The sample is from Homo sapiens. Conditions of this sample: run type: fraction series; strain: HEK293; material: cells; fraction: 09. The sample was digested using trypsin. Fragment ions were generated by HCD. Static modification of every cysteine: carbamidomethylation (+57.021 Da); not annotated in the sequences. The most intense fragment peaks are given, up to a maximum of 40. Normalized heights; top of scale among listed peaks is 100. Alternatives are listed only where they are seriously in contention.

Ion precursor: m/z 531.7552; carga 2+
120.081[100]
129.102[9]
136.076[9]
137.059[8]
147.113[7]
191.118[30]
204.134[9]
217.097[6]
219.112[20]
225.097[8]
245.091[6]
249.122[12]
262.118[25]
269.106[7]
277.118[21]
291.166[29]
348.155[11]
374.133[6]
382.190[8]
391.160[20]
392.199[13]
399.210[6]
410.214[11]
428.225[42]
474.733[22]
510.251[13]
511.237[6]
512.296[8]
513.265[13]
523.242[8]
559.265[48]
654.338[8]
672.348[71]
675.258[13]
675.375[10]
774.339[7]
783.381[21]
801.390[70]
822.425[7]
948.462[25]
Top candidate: [+43.0058]-AFELMHSGK - confident, 99%
Theoretical neutral mass: 1061.4964 Da
Error: -0.5 ppm
Bond coverage: 8 of 8
From protein: Alcohol dehydrogenase class-3 (ADH5, P11766)
Order not shown by the fragments: none
Peak identities:
120.081,F immonium
129.102,y_1-18
147.113,y_1
204.134,y_2
225.097,internal-HS
249.122,internal-FE-28
262.118,b_2
269.106,internal-MH
277.118,internal-FE
291.166,y_3
382.190,internal-LMH
391.160,b_3
410.214,y_4-18
428.225,y_4
474.733,y_8(2+)
523.242,precursor-17(2+)
559.265,y_5
654.338,y_6-18
672.348,y_6
783.381,y_7-18
801.390,y_7
948.462,y_8